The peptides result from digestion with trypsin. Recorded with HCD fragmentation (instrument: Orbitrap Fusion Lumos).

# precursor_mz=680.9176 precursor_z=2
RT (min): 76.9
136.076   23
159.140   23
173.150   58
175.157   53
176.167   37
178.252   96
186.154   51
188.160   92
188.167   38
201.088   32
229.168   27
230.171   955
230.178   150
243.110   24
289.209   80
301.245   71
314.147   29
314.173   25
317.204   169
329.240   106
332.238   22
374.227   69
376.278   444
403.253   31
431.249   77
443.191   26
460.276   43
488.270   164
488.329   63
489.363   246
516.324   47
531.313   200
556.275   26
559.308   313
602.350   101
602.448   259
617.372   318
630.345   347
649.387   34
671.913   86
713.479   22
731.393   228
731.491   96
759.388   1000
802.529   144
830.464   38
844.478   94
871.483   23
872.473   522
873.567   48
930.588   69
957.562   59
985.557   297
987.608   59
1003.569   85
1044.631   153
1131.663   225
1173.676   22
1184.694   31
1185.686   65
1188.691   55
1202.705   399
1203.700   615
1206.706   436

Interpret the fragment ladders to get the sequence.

The precursor at m/z 680.9176, charge 2+, has a neutral mass of 1359.821 Da.

From a start of water plus a proton (19.018), the y ions read from the C-terminal end:
y1 376.278: +357.260 = K(+229.16)
y2 489.363: +113.085 = L/I
y3 602.448: +113.085 = L/I
y4 731.491: +129.043 = E
y5 802.529: +71.038 = A
y6 873.567: +71.038 = A
y7 930.588: +57.021 = G
y8 987.608: +57.020 = G
y9 1044.631: +57.023 = G
The last y ion falls 316.20 short of MH+, which corresponds to S with the terminal +229.16

Stepping through the b ions from the N-terminus, beginning from a proton (1.007):
b1 317.204: +316.197 = S with the terminal +229.16
b2 374.227: +57.023 = G
b3 431.249: +57.022 = G
b4 488.270: +57.021 = G
b5 559.308: +71.038 = A
b6 630.345: +71.037 = A
b7 759.388: +129.043 = E
b8 872.473: +113.085 = L/I
b9 985.557: +113.084 = L/I
Between the last b ion and the whole peptide (MH+ - H2O): 357.26 = K(+229.16)

The spectrum matches [TMT6plex]-SGGGAAELLK[TMT6plex], whose calculated mass is 1359.813 Da. Note that the steps do not separate L from I.

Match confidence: 99%
Interpreted peaks:
201.088 AE internal
230.171 tag ion
243.110 GGGA internal
289.209 a1
314.173 AEL internal
317.204 b1
374.227 b2
376.278 y1
403.253 a3
431.249 b3
460.276 a4
488.270 b4
489.363 y2
531.313 a5
559.308 b5
602.350 a6
602.448 y3
630.345 b6
671.913 precursor-H2O^2
713.479 y4-H2O
731.393 a7
731.491 y4
759.388 b7
802.529 y5
844.478 a8
872.473 b8
873.567 y6
930.588 y7
957.562 a9
985.557 b9
987.608 y8
1044.631 y9